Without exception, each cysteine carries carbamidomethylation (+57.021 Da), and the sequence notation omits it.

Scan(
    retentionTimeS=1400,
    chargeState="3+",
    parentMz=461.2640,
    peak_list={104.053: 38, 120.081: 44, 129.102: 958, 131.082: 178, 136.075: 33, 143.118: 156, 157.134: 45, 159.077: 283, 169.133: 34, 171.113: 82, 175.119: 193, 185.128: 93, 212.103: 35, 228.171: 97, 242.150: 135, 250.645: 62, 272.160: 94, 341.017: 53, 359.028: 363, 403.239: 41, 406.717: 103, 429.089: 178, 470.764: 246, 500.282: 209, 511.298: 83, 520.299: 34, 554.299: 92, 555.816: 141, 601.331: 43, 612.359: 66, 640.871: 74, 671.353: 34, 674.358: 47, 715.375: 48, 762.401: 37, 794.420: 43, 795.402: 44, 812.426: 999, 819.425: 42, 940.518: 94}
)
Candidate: TGLAVKPNTPVER
Probability correct: 99%
Elemental formula: C60H104N18O19 | Precursor error: -1.7 ppm | Cleavages seen: 10 of 12 | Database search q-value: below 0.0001 | Species: Frankia alni | Order not fixed by the main ion series: P10-E12
Annotation:
175.12: y1
500.28: y4
250.65: y4++
601.33: y5
715.38: y6
812.43: y7
406.72: y7++
940.52: y8
470.76: y8++
520.30: y9++
555.82: y10++
612.36: y11++
640.87: y12++
159.08: b2
272.16: b3
794.42: y7-H2O
795.40: y7-NH3
511.30: y9-H2O++
131.08: a2
143.12: int. GL-CO
157.13: int. LA-CO
171.11: int. GL
185.13: int. LA
212.10: int. PN
228.17: int. VK
242.15: int. GLA

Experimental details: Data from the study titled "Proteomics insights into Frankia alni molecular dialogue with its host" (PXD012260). This one is from Frankia alni ACN14a. Experimental condition: strain: ACN14a. Protease used: trypsin. For these measurements the instrument was Q Exactive.